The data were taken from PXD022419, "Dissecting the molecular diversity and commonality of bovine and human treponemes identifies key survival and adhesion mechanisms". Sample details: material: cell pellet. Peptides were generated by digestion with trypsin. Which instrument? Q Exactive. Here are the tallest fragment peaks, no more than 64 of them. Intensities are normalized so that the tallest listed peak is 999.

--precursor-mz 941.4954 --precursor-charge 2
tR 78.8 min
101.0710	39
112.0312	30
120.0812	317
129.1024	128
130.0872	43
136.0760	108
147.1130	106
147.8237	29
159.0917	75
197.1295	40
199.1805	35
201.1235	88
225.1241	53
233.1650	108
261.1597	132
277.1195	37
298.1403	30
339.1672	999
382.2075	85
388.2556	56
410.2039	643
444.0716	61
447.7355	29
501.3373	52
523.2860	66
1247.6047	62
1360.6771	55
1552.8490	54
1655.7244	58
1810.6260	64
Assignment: (pyro)-QLNAILANNDEMALGAIK (0.90)
Precursor error: +5.1 ppm
Share of listed intensity explained: 63%
Cleavages seen: 7 of 17
Protein match: Periplasmic binding protein domain-containing protein (HMPREF9195_00919, A0AA87NRE5)
Residues: 228-245
Order not fixed by the main ion series: Q1-L2, L6-A13, G15-I17
Peak labels:
  147.11 y1
  388.26 y4
  501.34 y5
  225.12 b2
  339.17 b3
  410.20 b4
  523.29 b5
  129.10 y1-H2O
  130.09 y1-NH3
  197.13 a2
  382.21 a4
  101.07 imm Q